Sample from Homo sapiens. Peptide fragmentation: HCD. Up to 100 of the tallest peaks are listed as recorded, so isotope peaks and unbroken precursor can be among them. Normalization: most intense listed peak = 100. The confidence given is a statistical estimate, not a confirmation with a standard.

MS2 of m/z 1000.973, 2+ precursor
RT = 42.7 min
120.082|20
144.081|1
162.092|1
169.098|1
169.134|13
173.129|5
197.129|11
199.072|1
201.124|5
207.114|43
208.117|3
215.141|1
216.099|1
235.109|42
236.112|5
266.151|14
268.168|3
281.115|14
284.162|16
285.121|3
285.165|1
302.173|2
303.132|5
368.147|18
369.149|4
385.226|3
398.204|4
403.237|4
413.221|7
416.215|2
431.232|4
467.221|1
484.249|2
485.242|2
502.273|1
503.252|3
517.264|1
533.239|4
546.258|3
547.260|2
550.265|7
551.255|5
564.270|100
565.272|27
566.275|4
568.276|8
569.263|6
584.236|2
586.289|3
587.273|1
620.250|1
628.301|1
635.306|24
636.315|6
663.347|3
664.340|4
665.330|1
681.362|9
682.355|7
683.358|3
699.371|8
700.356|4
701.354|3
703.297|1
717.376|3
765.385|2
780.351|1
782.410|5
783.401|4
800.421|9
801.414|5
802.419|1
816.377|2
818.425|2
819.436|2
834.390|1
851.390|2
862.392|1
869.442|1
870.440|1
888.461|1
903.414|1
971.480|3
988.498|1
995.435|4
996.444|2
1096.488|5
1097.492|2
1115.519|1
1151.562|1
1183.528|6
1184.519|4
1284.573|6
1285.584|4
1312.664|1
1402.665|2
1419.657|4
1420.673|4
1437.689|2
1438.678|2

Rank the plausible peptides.
SITNSTLTSTGSSEAPVSFD
ID confidence: firm

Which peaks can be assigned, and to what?
120.08: immonium F
169.10: int(AP)
169.13: int(PV-CO)
173.13: a2
197.13: int(PV)
201.12: b2
207.11: int(SF-CO)
208.12: int(SF-CO)+i
215.14: int(IT)
216.10: int(TN)
235.11: int(SF)
236.11: int(SF)+i
268.17: int(APV)
281.12: y2
284.16: b3-H2O
285.12: int(TNS-H2O)
285.17: b3-H2O+i
302.17: b3
303.13: int(TNS)
368.15: y3
369.15: y3+i
398.20: b4-H2O
416.22: b4
431.23: int(PVSF)
467.22: y4
485.24: b5-H2O
503.25: b5
546.26: y5-H2O
547.26: y5-H2O+i
564.27: y5
565.27: y5+i
566.28: y5+2i
586.29: b6-H2O
587.27: b6-NH3
635.31: y6
636.32: y6+i
699.37: b7-H2O
700.36: b7-NH3
701.35: b7-NH3+i
717.38: b7
800.42: b8-H2O
801.41: b8-NH3
802.42: b8-NH3+i
818.43: b8
819.44: b8+i
851.39: y8
988.50: b10-H2O
995.44: y10
996.44: y10+i
1096.49: y11
1097.49: y11+i
1183.53: y12
1284.57: y13
1285.58: y13+i
1419.66: b15-H2O
1420.67: b15-NH3
1437.69: b15

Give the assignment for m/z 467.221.
m/z 467.221 is assigned as y4, that is, the last 4 residues (VSFD), charge 1+.

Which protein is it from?
Protein Aster-B (GRAMD1B, Q3KR37), residues 281 to 300.

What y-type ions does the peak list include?
y2, y3, y4, y5, y6, y8, y10, y11, y12 and y13.

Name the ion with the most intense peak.
Identity of m/z 564.270: y5 - the last 5 residues (PVSFD), charge 1+.